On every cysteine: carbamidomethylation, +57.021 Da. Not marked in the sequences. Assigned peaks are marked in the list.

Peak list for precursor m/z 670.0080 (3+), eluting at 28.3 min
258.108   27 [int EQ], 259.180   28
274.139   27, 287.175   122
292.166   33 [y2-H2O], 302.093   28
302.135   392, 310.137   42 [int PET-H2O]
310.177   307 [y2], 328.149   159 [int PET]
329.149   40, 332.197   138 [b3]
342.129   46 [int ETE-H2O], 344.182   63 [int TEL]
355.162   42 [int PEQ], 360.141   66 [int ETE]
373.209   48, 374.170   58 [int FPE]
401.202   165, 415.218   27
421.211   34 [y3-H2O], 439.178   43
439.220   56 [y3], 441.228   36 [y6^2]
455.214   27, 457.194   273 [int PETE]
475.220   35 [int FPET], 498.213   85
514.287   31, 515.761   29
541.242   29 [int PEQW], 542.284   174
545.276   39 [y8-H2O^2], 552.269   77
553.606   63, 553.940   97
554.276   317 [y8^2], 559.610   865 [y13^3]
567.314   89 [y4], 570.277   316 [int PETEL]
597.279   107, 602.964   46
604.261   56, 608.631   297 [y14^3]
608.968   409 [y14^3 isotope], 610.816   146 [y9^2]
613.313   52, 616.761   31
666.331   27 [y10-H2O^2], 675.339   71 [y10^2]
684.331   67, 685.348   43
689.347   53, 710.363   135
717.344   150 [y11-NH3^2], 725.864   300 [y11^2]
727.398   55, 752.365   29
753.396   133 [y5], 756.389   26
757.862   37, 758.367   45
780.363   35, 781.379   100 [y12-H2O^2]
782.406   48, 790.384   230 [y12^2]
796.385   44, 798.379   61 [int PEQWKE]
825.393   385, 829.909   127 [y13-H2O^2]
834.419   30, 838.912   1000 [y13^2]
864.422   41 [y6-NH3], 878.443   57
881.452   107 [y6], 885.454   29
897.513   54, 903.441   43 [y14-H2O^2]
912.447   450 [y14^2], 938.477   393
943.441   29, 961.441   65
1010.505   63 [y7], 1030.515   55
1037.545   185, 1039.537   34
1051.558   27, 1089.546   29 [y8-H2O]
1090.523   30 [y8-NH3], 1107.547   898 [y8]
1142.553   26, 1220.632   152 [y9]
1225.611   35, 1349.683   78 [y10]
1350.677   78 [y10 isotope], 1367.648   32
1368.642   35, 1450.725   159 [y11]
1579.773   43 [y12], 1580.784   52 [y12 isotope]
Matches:
* AIFPETELPEQWKEYK - 99%
Monoisotopic mass: 2006.9989 Da; Error: +1.6 ppm; From protein: Ferredoxin (BHS09_14745, A0A4Y6AGX4); Neutral mass: 2007.002 Da

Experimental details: This one is from Myxococcus xanthus. The protease here was trypsin. Precursors were fragmented using HCD; instrument: Orbitrap Exploris 480.